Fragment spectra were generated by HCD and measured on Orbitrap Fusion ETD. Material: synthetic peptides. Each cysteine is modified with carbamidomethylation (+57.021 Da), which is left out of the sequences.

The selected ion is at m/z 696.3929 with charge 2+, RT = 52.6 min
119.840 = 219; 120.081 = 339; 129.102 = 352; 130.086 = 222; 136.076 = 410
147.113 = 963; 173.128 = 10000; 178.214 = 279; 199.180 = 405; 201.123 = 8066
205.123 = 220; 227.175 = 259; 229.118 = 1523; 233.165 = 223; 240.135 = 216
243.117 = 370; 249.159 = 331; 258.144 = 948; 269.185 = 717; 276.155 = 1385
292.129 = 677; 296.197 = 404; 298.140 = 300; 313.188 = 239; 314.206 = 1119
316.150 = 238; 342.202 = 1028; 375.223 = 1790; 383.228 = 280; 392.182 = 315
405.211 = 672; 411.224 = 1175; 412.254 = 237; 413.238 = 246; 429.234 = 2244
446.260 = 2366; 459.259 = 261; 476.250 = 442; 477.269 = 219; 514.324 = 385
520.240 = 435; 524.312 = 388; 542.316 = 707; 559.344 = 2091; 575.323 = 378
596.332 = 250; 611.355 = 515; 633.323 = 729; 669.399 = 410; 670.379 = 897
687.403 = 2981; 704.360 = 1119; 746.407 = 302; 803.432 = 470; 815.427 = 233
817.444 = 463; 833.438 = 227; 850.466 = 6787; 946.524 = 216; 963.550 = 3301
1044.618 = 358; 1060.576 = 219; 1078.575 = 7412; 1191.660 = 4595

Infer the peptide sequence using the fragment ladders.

The precursor m/z of 696.3929 at charge 2+ translates to a neutral mass of 1390.771 Da.

Here is the y series, read from the C-terminus and starting from water plus a proton (19.018):
y1 147.113: +128.095 = K
y2 276.155: +129.042 = E
y3 375.223: +99.068 = V
y4 446.260: +71.037 = A
y5 559.344: +113.084 = L/I
y6 687.403: +128.059 = Q
y7 850.466: +163.063 = Y
y8 963.550: +113.084 = L/I
y9 1078.575: +115.025 = D
y10 1191.660: +113.085 = L/I
From the final y ion to the whole peptide (MH+): 200.12 = a gap that may be L/I + S, or T + V (this step gives no order)

b series, N-terminal end first, starting from the mass of a proton (1.007):
b2 201.123: +200.116 = a gap that may be L/I + S, or T + V (this step gives no order)
b3 314.206: +113.083 = L/I
b4 429.234: +115.028 = D
b5 542.316: +113.082 = L/I
b7 833.438: +291.122 = a gap that may be Q + Y (this step gives no order)
b8 946.524: +113.086 = L/I

Putting the steps together: {200.116}LDLYQLAVEK. This is not a full sequence. Mass does not tell L from I, so L stands for either.

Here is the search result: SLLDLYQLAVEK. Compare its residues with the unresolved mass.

The gap of 200.116 is SL, calculated 200.116.
Whole peptide: calculated 1390.771 Da, measured 1390.771.

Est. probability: 99%
Interpreted peaks: 129.102 = y1-H2O | 130.086 = y1-NH3 | 136.076 = Y immonium | 147.113 = y1 | 173.128 = a2 | 199.180 = internal LL-CO | 201.123 = b2 | 227.175 = internal LL | 229.118 = internal LD | 258.144 = y2-H2O | 276.155 = y2 | 292.129 = internal YQ | 296.197 = b3-H2O | 313.188 = internal QLA | 314.206 = b3 | 342.202 = internal LLD | 375.223 = y3 | 392.182 = internal DLY | 405.211 = internal LYQ | 411.224 = b4-H2O | 412.254 = internal QLAV | 413.238 = internal LAVE | 429.234 = b4 | 446.260 = y4 | 476.250 = internal YQLA | 514.324 = a5 | 520.240 = internal DLYQ | 524.312 = b5-H2O | 542.316 = b5 | 559.344 = y5 | 596.332 = y10++ | 670.379 = y6-NH3 | 687.403 = y6 | 815.427 = b7-H2O | 833.438 = b7 | 850.466 = y7 | 946.524 = b8 | 963.550 = y8 | 1078.575 = y9 | 1191.660 = y10